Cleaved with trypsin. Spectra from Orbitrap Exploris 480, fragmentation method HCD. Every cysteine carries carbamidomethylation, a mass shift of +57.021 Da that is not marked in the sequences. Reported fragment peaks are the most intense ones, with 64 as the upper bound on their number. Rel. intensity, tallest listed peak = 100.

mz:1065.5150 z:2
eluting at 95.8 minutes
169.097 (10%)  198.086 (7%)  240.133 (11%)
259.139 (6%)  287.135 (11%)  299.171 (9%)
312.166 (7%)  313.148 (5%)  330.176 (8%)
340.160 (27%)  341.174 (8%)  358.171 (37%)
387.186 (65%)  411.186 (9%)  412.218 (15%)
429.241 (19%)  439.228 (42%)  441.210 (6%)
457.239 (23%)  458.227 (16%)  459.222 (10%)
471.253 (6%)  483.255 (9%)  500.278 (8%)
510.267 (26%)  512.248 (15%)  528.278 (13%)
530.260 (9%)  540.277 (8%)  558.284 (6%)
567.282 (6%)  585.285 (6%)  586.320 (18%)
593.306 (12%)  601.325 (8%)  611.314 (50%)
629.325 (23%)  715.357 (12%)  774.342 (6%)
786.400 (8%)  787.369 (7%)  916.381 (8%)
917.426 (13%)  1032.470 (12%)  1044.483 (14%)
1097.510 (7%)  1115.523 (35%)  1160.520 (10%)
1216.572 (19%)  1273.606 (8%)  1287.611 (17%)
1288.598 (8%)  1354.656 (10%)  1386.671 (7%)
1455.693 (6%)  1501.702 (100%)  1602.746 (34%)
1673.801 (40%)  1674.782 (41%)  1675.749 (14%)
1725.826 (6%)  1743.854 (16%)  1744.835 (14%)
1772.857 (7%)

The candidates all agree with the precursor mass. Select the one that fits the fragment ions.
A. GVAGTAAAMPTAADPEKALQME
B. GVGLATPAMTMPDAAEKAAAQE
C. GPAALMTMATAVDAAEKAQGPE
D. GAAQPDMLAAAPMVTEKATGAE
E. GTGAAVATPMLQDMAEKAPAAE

GTGAAVATPMLQDMAEKAPAAE, listed as E. Matching b and y ions: 5 for A, 0 for B, 3 for C, 1 for D and 18 for E.

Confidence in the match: very strong, 99%
Interpreted peaks: 387.19 y4, 458.23 y5, 586.32 y6, 715.36 y7, 786.40 y8, 1032.47 y10, 1160.52 y11, 1273.61 y12, 1501.70 y14, 1602.75 y15, 1673.80 y16, 1772.86 y17, 287.14 b4, 358.17 b5, 457.24 b6, 528.28 b7, 629.33 b8, 1743.85 b18, 198.09 b3-18, 340.16 b5-18, 439.23 b6-18, 510.27 b7-18, 611.31 b8-18, 1725.83 b18-18, 259.14 a4, 330.18 a5, 169.10 internal-AP, 240.13 internal-APA, 299.17 internal-GAAV